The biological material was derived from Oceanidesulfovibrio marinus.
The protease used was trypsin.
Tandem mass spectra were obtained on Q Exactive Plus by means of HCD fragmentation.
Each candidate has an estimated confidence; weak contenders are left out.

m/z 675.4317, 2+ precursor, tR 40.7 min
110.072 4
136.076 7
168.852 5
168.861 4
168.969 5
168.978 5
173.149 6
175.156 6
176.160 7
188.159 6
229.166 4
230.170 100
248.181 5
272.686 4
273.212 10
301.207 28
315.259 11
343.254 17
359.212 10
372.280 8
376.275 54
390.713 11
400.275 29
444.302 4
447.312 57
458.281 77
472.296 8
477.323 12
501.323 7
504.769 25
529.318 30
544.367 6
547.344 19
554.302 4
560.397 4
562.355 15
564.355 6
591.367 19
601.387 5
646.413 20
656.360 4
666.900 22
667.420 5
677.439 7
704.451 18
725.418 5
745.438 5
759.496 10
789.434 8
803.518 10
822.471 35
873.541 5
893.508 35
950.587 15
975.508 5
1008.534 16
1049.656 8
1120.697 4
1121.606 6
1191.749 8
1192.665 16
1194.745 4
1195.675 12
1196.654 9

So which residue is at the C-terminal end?
Lysine (K).

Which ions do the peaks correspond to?
whole tag: 230.170
a1: 273.212
b1: 301.207
a2: 372.280
y1: 376.275
b2: 400.275
y2: 477.323
b3: 547.344
y3: 591.367
b4: 646.413
y4: 704.451
b5: 759.496
y5: 803.518
b6: 873.541
y6: 950.587
y7: 1049.656

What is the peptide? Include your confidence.
- (tmt)-AVFVINTK(tmt), probability 0.99
Another precursor seems to contribute: (tmt)-LDAPYWK(tmt), 2+, precursor 675.89. Ions: b2 458.281, b3 529.318, y2 562.355, y3 725.418, b5 789.434, y4 822.471, y5 893.508, b6 975.508, y6 1008.534